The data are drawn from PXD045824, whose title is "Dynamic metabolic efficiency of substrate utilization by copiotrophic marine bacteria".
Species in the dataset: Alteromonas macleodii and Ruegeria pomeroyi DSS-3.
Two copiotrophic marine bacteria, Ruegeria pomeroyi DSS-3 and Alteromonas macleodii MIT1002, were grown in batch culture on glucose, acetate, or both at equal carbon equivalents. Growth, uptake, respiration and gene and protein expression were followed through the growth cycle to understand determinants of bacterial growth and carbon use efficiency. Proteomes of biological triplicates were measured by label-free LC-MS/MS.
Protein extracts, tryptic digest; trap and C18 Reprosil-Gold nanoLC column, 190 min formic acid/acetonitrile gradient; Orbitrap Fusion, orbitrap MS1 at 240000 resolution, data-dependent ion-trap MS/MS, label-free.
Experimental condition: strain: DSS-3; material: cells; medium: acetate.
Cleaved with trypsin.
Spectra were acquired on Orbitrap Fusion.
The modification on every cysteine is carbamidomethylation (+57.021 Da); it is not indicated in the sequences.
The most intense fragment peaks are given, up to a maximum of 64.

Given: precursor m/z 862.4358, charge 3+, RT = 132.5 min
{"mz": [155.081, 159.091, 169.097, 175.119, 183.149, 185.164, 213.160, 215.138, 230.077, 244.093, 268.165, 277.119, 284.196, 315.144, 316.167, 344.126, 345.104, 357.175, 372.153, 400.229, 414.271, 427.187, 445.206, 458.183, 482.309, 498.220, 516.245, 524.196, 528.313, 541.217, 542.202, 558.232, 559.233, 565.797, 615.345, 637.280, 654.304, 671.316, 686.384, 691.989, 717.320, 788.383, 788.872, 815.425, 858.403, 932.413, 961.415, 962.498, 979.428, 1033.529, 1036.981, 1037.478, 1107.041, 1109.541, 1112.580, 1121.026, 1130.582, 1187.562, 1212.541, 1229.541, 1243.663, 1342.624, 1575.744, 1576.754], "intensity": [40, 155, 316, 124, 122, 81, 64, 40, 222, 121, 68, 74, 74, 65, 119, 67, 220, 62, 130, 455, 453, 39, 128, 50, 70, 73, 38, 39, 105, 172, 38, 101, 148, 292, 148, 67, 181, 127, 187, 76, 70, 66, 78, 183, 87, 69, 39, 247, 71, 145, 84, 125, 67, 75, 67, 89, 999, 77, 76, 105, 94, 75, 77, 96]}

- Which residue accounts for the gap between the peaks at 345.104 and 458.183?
  Gap: 113.079 | Match: leucine or isoleucine (L/I) | Residue mass: 113.084

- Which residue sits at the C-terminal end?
  Lysine, K.

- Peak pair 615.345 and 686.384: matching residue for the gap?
  The distance between the peaks is 71.039, which fits the residue mass of alanine (A), 71.037.

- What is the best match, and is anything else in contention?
  - NDDLTLWQDQIIPAFEASNPGIK, very high, 99%

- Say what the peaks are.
  y11: 1130.58
y4: 414.27
internal-PA: 169.10
y11^2: 565.80
y9: 962.50
b2: 230.08
b3: 345.10
y7: 686.38
y8: 815.43
b6-H2O: 654.30
imm(W): 159.09
b5: 559.23
y6: 615.35
y10: 1033.53
internal-QDQ: 372.15
internal-PAFE: 445.21
internal-QD: 244.09
internal-PAF: 316.17
y5: 528.31
b10: 1229.54
internal-WQDQ: 558.23
y12: 1243.66
b7: 858.40
b11: 1342.62
internal-FE: 277.12
internal-PGI: 268.17
y11-H2O: 1112.58
internal-WQ: 315.14
internal-DQI: 357.18
b4: 458.18
internal-LT: 215.14
internal-PG: 155.08
internal-PAFEA: 516.25

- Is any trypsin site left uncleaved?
  It has none.

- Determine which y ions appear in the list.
  y4, y5, y6, y7, y8, y9, y10, y11 and y12.